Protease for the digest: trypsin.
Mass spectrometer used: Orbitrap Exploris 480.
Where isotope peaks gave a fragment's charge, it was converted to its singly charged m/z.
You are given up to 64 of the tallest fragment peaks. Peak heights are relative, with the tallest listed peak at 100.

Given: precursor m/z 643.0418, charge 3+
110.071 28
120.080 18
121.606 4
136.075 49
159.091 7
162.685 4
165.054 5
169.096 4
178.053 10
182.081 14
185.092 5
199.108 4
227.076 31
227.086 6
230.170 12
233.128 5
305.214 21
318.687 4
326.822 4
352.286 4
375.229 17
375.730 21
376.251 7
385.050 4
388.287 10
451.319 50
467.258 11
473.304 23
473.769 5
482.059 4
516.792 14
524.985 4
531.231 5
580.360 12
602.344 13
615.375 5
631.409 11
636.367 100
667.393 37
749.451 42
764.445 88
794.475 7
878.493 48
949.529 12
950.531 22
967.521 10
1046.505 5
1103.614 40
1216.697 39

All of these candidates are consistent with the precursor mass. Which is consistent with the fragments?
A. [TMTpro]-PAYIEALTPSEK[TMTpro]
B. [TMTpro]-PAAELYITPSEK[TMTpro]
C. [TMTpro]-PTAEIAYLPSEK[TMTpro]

[TMTpro]-PAYIEALTPSEK[TMTpro], option A. Matched b and y ions by option: 9 for A, 6 for B and 4 for C.

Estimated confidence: very strong
Identified fragments: 136.075 imm Y, 185.092 int(PS), 199.108 int(TP), 305.214 tag ion, 451.319 y1, 473.304 b2, 516.792 y7-NH3²⁺, 580.360 y2, 636.367 b3, 667.393 y3, 749.451 b4, 764.445 y4, 878.493 b5, 949.529 b6